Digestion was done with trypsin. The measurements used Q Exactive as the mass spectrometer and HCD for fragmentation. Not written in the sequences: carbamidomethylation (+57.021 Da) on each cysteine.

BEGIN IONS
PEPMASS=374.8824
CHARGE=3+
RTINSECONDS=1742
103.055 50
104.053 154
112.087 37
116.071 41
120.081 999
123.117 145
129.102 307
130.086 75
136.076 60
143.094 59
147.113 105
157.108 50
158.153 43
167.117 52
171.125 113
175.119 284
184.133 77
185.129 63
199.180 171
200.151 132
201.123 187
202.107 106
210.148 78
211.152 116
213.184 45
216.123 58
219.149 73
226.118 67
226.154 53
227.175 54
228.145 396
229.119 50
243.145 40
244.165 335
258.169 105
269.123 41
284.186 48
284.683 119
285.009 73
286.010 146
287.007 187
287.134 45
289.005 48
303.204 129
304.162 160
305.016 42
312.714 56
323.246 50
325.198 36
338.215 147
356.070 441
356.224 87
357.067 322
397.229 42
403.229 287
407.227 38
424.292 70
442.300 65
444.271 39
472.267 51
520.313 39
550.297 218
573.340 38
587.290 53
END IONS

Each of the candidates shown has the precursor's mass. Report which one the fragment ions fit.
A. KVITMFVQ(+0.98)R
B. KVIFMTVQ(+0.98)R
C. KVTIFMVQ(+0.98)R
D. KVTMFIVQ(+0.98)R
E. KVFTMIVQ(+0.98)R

Chosen: A (KVITMFVQ(+0.98)R). A count of matched b and y ions gives 6 for A, 3 for B, 4 for C, 3 for D and 3 for E.

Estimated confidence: 99%
Interpreted peaks: 104.053 is immonium M; 112.087 is immonium R-NH3; 120.081 is immonium F; 157.108 is y1-H2O; 175.119 is y1; 287.134 is y2-NH3; 304.162 is y2; 323.246 is b3-H2O; 403.229 is y3; 424.292 is b4-H2O; 442.300 is b4; 550.297 is y4; 573.340 is b5